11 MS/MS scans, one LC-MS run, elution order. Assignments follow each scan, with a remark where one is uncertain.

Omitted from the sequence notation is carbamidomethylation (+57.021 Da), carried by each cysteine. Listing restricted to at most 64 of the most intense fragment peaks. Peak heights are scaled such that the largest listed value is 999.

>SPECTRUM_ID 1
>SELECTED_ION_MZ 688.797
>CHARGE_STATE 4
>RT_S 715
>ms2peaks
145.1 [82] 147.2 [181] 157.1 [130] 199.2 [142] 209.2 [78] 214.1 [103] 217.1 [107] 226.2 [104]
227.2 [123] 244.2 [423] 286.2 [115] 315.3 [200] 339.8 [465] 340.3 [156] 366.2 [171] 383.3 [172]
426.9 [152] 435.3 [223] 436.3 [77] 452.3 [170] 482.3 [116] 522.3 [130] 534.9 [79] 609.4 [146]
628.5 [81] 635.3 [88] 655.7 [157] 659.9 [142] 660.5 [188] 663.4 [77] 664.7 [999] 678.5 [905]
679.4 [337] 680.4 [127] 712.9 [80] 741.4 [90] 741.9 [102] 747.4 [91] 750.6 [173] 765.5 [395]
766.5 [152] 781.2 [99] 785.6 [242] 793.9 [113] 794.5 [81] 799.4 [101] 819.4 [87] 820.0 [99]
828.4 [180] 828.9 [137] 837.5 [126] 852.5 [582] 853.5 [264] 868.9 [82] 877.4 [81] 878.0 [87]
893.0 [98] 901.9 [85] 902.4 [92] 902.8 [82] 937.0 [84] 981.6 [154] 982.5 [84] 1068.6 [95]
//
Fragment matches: y1 147.2 | y2 244.2 | y3 315.3 | y4 452.3 | y6 678.5 | y6^2 339.8 | y7 765.5 | y7^2 383.3 | y8 852.5 | y8^2 426.9 | y9 981.6 | y10 1068.6 | y10^2 534.9 | b2 145.1 | b8 819.4 | b16^2 799.4 | y2-H2O 226.2 | y4-NH3 435.3 | y6-H2O 660.5 | b3-H2O 214.1 | b16-H3PO4^2 750.6 | b17-H3PO4^2 793.9 | b18-H2O^2 877.4 | b19-H3PO4^2 901.9 | parent-H3PO4^4 664.7 | y4-NH3 M+1 436.3 | y6 M+1 679.4 | y7 M+1 766.5 | y8 M+1 853.5 | y9 M+1 982.5
Ranking:
1. SGSSSKERGPS(ph)PEGSSSSESSPEHAPK (prob. 0.45)
2. SGSSSKERGPSPEGS(ph)SSSESSPEHAPK (prob. 0.15)
3. SGS(ph)SSKERGPSPEGSSSSESSPEHAPK (prob. 0.10)
4. SGSSSKERGPSPEGSS(ph)SSESSPEHAPK (prob. 0.10)
The peaks do not settle the modification site.
Measured neutral mass: 2751.159 Da

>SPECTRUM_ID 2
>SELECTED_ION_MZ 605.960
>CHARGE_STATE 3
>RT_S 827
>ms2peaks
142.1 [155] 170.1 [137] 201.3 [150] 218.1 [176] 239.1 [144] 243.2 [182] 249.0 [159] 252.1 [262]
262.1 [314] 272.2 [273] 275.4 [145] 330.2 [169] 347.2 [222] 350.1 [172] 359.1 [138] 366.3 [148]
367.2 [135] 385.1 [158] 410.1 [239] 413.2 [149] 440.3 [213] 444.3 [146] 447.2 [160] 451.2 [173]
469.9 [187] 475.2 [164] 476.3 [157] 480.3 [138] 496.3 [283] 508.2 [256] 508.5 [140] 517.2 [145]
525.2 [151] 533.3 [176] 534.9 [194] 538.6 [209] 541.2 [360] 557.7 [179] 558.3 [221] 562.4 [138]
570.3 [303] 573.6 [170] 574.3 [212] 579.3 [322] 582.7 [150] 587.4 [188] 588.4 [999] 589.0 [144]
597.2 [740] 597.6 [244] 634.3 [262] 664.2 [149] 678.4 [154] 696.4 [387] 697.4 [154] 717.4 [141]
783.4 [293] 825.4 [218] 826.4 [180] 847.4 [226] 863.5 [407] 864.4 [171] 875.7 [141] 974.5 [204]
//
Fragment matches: y6 634.3 | y8 863.5 | y14^2 783.4 | b2 252.1 | b5 597.2 | b6 696.4 | b7 825.4 | b7^2 413.2 | y9-NH3 974.5 | b3-H2O 347.2 | b5-H2O 579.3 | b6-H2O 678.4 | b4 or y9^2 496.3 | b6 M+1 697.4 | y8 M+1 864.4
Ranking:
1. HNLMTVEQNN(deam)GSSQKK (prob. 0.85)
2. HNLMTVEQN(deam)NGSSQKK (prob. 0.10)
The peaks do not settle the modification site.
Cleavages seen: 6 of 15; Measured neutral mass: 1814.858 Da

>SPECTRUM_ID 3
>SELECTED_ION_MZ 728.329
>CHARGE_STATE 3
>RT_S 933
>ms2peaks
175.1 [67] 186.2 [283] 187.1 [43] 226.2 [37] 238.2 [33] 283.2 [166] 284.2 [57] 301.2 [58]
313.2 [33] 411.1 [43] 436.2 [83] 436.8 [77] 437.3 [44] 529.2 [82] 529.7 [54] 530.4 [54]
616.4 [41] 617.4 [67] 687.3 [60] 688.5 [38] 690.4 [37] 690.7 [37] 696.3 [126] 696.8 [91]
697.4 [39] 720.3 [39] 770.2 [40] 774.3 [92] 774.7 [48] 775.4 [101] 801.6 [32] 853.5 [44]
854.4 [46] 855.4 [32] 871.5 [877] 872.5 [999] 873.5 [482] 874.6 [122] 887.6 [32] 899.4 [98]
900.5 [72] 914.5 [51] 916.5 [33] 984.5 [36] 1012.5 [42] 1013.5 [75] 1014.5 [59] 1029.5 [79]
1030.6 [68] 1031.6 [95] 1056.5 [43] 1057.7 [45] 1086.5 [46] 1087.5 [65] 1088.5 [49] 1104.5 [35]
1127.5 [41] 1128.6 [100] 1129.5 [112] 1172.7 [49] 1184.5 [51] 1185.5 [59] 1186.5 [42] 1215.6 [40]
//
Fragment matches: y1 175.1 | y4 529.2 | y5 616.4 | y6 687.3 | y7 774.3 | y8 871.5 | y8^2 436.2 | y10 1056.5 | b3 411.1 | b7 770.2 | b8 899.4 | b9 1012.5 | b10 1127.5 | b11 1184.5 | y8-H2O 853.5 | y8-NH3 854.4 | b2-H3PO4 226.2 | b3-H3PO4 313.2 | b9-H3PO4 914.5 | b10-H3PO4 1029.5 | b11-H3PO4 1086.5 | b15-H2O^2 775.4 | y8-NH3 M+1 855.4 | b8 M+1 900.5
Ranking:
1. S(ph)RSGSSQELDGKPSASPQER (prob. 0.50)
2. SRS(ph)GSSQELDGKPSASPQER (prob. 0.35)
3. SRSGS(ph)SQELDGKPSASPQER (prob. 0.10)
The peaks do not settle the modification site.
Measured neutral mass: 2181.965 Da

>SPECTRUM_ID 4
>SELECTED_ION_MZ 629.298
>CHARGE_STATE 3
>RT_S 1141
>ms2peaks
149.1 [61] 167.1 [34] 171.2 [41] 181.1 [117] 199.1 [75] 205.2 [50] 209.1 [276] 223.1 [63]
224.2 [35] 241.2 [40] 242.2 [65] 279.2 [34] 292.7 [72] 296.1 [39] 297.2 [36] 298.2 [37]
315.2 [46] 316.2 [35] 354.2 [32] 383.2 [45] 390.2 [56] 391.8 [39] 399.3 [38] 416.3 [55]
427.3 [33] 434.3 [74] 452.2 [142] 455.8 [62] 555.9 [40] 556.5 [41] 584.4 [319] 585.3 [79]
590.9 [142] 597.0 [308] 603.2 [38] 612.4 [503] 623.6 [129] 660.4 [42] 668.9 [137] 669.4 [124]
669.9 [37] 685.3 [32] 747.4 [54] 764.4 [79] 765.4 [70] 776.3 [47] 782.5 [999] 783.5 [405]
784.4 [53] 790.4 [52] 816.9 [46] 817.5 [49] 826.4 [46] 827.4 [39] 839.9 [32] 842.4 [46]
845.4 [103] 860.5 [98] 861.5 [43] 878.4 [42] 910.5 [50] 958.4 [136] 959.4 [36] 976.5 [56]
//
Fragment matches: y4 416.3 | y6 584.4 | y7 685.3 | y8 782.5 | y9 910.5 | y9^2 455.8 | y11^2 555.9 | y13^2 668.9 | b2 209.1 | b3 296.1 | b7 776.3 | b9 976.5 | b5-H3PO4 452.2 | b8-H2O 845.4 | b9-H3PO4 878.4 | b9-H2O 958.4 | a2 181.1 | parent-H3PO4^3 597.0 | parent-H2O^3 623.6 | y6 M+1 585.3 | y8 M+1 783.5 | b9-H2O M+1 959.4
Ranking:
1. HASSS(ph)PESLKPTPAPGSR (prob. 0.80)
2. HASS(ph)SPESLKPTPAPGSR (prob. 0.15)
The peaks do not settle the modification site.
Measured neutral mass: 1884.872 Da

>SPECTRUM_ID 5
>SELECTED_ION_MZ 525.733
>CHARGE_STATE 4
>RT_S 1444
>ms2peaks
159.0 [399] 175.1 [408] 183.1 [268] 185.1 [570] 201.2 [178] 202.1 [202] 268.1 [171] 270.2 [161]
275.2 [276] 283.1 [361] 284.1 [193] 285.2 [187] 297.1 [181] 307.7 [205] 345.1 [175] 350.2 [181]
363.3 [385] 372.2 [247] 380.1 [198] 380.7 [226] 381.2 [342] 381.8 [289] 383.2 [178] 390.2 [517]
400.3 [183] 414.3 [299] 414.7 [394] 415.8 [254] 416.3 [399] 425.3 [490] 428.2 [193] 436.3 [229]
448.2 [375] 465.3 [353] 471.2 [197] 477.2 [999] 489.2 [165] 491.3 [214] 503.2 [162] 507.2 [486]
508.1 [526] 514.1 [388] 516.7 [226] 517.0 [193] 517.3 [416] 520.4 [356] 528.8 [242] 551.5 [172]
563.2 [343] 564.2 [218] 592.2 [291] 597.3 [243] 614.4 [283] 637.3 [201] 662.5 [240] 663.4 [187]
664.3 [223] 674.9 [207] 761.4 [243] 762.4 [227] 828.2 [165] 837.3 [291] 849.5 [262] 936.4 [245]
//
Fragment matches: y1 175.1 | y4 390.2 | y5 477.2 | y6 614.4 | y6^2 307.7 | b3 448.2 | b5^2 350.2 | b6^2 414.3 | a2 283.1 | y7^2 or y4-H2O 372.2 | y6-NH3 or y15^3 597.3 | W immonium 159.0
Ranking:
1. YFHHNQLDWDEHSSAGR selected as M+1 (prob. 0.70)
2. YFHHN(deam)QLDWDEHSSAGR (prob. 0.15)
3. YFHHNQ(deam)LDWDEHSSAGR (prob. 0.10)
A deamidated peptide is hard to tell from a heavier isotope of the unmodified one.
Measured neutral mass: 2098.903 Da (M+1 peak)

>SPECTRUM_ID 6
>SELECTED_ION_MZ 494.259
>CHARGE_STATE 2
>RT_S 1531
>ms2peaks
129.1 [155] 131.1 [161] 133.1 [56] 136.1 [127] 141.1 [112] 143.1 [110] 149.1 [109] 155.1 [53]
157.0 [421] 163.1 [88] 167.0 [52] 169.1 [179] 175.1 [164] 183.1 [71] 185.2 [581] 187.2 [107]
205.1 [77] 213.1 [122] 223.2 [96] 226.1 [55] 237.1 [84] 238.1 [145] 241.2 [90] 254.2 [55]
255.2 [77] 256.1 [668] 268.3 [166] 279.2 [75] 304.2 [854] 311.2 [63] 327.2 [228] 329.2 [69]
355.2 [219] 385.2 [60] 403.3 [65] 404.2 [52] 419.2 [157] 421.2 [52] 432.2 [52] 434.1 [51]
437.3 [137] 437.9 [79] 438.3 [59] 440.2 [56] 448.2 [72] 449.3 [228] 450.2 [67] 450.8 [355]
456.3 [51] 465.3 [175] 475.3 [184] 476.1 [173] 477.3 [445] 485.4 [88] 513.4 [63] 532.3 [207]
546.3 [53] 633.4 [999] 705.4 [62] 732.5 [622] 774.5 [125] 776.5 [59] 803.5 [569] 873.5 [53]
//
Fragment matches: y1 175.1 | y2 304.2 | y3 419.2 | y4 532.3 | y5 633.4 | y6 732.5 | y7 803.5 | y8^2 450.8 | b2 185.2 | b3 256.1 | b4 355.2 | b5 456.3 | b2-H2O 167.0 | b3-H2O 238.1 | a4 327.2 | a2 or y1-H2O 157.0 | parent-H2O^2 485.4
Ranking:
1. SPAVTLN(deam)ER (prob. 0.99)
Cleavages seen: 8 of 8; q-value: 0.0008; Measured neutral mass: 986.503 Da

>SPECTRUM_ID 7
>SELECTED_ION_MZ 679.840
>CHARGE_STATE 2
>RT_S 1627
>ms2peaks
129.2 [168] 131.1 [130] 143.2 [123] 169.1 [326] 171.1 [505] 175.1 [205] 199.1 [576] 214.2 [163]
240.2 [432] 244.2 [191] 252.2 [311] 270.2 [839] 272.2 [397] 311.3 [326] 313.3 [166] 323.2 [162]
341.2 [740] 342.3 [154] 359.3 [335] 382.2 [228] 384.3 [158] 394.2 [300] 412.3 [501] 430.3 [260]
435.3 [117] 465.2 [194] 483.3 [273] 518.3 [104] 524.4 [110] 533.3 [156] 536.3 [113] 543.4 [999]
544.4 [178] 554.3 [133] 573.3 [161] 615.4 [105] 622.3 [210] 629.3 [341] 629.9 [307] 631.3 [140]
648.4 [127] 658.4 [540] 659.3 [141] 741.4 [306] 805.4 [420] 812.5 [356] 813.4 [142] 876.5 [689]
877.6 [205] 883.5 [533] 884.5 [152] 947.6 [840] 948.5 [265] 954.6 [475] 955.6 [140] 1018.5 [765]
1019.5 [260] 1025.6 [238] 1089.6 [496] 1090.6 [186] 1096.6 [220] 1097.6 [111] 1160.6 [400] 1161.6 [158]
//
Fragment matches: y1 175.1 | y2 272.2 | y3 359.3 | y4 430.3 | y5 543.4 | y6 658.4 | y7 805.4 | y8 876.5 | y9 947.6 | y10 1018.5 | y11 1089.6 | y12 1160.6 | y13^2 629.3 | b2 199.1 | b3 270.2 | b4 341.2 | b5 412.3 | b6 483.3 | b7 554.3 | b3-H2O 252.2 | b4-H2O 323.2 | b5-H2O 394.2 | b7-H2O 536.3 | a2 171.1 | a4 313.3 | a5 384.3 | b6-H2O or y9-H2O^2 465.2 | y5 M+1 544.4 | y6 M+1 659.3 | y8 M+1 877.6 | y9 M+1 948.5 | y10 M+1 1019.5 | y11 M+1 1090.6 | y12 M+1 1161.6
Ranking:
1. TPAAAAAM(ox)N(deam)LASPR (prob. 0.98)
Cleavages seen: 13 of 13; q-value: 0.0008; Measured neutral mass: 1357.665 Da

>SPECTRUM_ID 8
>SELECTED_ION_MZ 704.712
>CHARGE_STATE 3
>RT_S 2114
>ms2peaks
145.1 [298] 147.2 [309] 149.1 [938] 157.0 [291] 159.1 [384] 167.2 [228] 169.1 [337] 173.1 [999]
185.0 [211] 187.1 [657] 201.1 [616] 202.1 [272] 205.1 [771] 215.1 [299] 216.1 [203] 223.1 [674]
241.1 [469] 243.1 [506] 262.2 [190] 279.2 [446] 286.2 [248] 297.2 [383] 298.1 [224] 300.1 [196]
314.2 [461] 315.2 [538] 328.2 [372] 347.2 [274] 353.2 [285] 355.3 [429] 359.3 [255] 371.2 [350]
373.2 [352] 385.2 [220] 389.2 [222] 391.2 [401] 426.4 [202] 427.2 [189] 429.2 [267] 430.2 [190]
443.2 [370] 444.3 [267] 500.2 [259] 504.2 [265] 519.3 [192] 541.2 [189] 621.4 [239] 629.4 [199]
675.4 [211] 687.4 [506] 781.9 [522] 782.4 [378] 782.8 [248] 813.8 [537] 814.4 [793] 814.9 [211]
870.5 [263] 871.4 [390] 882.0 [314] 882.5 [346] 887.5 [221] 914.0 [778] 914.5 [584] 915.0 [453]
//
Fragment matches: y7 629.4 | y13^2 621.4 | y17^2 814.4 | y18^2 870.5 | y19^2 914.0 | b2 173.1 | b3 286.2 | b4 373.2 | b9 871.4 | y1-H2O 157.0 | y3-NH3 300.1 | a2 145.1
Ranking:
1. TAISLGTARPPPSM(ox)SAAGLAAR (prob. 0.85)
Cleavages seen: 6 of 21; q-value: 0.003; Measured neutral mass: 2111.114 Da

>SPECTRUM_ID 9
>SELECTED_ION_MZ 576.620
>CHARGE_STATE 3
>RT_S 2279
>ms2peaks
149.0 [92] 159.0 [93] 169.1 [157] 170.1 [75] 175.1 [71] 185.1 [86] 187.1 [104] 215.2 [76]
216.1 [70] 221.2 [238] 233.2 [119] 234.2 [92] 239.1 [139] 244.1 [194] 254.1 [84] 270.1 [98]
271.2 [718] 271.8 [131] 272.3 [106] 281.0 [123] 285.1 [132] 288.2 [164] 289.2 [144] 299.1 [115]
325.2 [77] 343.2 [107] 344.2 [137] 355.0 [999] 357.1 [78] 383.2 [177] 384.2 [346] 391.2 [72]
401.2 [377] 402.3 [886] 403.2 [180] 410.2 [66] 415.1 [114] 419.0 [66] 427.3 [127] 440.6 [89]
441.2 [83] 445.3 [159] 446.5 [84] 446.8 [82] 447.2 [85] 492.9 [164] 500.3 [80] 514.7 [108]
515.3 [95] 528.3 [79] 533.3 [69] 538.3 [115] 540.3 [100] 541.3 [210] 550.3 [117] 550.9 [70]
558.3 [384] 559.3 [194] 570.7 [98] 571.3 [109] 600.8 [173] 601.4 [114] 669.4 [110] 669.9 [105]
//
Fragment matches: y1 175.1 | y4 541.3 | y4^2 271.2 | y9^2 492.9 | y10^2 550.3 | y11^2 600.8 | y12^2 669.4 | b2 187.1 | b3 244.1 | b4 391.2 | b5 528.3 | y3-H2O 410.2 | a2 159.0 | b8^2 or y11^3 401.2
Ranking:
1. DAGFHTN(deam)GTGLDLRPR (prob. 0.95)
Cleavages seen: 8 of 15; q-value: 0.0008; Measured neutral mass: 1726.838 Da

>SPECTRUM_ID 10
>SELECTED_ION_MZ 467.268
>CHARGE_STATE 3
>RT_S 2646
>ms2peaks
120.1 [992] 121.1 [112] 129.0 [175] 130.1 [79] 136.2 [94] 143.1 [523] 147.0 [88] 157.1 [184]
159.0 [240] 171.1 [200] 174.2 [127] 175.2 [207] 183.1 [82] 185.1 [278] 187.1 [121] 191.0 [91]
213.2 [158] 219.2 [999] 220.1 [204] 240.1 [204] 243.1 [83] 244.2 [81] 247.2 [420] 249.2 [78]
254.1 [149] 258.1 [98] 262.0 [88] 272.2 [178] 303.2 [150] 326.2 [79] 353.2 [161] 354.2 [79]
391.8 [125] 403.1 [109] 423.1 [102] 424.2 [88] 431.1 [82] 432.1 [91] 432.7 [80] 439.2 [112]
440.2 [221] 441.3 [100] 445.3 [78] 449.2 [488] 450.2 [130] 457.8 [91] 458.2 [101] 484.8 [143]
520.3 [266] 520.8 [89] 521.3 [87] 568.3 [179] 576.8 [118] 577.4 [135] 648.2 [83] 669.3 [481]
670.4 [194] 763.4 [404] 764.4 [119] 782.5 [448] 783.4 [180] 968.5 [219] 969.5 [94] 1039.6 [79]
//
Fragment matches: y1 175.2 | y2 303.2 | y3 440.2 | y4 568.3 | y5 669.3 | y6 782.5 | y6^2 391.8 | y8 968.5 | y8^2 484.8 | y9 1039.6 | y9^2 520.3 | y10^2 576.8 | b2 247.2 | y1-H2O 157.1 | y5-H2O^2 326.2 | a2 219.2 | F immonium 120.1 | y5 M+1 670.4 | y6 M+1 783.4 | y8 M+1 969.5
Ranking:
1. FVLASVLTQHQR selected as M+1 (prob. 0.99)
Cleavages seen: 9 of 11; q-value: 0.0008; Measured neutral mass: 1398.782 Da (M+1 peak)

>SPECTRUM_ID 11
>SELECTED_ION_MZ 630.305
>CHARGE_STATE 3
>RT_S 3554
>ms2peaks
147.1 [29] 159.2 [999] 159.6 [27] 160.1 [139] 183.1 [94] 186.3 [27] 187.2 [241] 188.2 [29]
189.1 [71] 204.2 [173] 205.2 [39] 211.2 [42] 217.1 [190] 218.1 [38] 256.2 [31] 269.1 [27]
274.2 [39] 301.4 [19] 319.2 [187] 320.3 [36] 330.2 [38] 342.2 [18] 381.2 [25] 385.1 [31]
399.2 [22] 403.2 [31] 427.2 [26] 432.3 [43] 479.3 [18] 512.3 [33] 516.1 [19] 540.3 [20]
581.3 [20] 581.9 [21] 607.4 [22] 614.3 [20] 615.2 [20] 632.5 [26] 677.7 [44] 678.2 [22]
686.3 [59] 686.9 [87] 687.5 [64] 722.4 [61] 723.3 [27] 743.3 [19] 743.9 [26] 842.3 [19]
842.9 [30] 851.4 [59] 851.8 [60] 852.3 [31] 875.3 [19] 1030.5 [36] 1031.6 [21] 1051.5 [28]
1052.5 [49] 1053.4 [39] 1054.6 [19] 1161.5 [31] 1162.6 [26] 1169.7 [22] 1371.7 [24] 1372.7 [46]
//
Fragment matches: y1 147.1 | y3 319.2 | y16^2 851.4 | b2 274.2 | b4 432.3 | b4^2 217.1 | b2-H2O 256.2 | W immonium 159.2
Ranking:
1. WSGTTSSKRM(ox)SQ(deam)SQTAK selected as M+1 (prob. 0.30)
2. WSGTTSSKRM(ox)SQSQTAK selected as M+2 (prob. 0.30)
3. WSGTTSSKRM(ox)SQSQ(deam)TAK selected as M+1 (prob. 0.30)
A deamidated peptide is hard to tell from a heavier isotope of the unmodified one.
Measured neutral mass: 1887.893 Da (M+1 peak)

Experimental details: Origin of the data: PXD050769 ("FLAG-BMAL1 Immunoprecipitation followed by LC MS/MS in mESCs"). Taxonomy: Mus musculus. Conditions of this sample: strain: embryonic stem cells; material: nuclear extract; genotype: FLAG-BMAL1 expressing; treatment: anti-FLAG immunoprecipitation; extract: anti-FLAG pull-down, on-bead tryptic digest. Protease: trypsin. Instrument used: LTQ Orbitrap. Fragmentation used: HCD. Expect fragment mass errors of up to 0.5 m/z.